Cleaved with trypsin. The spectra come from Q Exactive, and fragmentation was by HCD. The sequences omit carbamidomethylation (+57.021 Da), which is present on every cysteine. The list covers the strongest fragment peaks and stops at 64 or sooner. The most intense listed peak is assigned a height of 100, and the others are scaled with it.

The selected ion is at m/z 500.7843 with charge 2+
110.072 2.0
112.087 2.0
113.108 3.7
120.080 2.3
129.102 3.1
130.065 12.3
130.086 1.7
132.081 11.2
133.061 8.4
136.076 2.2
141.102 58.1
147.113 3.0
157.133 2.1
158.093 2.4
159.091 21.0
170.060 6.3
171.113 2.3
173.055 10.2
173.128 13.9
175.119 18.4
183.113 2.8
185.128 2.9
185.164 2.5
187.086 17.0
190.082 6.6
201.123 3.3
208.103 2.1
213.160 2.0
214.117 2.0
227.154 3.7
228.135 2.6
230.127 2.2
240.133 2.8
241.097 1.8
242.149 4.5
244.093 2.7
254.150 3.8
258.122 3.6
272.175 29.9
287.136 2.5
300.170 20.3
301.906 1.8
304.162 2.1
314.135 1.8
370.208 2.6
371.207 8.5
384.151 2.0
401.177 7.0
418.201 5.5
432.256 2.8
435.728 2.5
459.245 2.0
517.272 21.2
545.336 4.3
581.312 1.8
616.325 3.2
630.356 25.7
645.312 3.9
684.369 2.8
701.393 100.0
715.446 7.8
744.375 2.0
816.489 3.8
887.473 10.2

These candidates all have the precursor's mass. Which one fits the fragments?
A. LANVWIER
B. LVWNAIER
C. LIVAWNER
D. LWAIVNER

D = LWAIVNER. Ion matches (b and y): 4 for A, 4 for B, 4 for C and 9 for D.

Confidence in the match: confident, 99%
Fragment matches: 175.119: y1, 304.162: y2, 418.201: y3, 517.272: y4, 630.356: y5, 701.393: y6, 887.473: y7, 300.170: b2, 371.207: b3, 158.093: y1-NH3, 287.136: y2-NH3, 401.177: y3-NH3, 684.369: y6-NH3, 435.728: y7-NH3++, 272.175: a2, 157.133: internal AI-CO, 185.128: internal AI, 185.164: internal IV-CO, 213.160: internal IV, 214.117: internal VN, 230.127: internal WA-CO, 244.093: internal NE, 258.122: internal WA, 112.087: R-NH3 immonium, 159.091: W immonium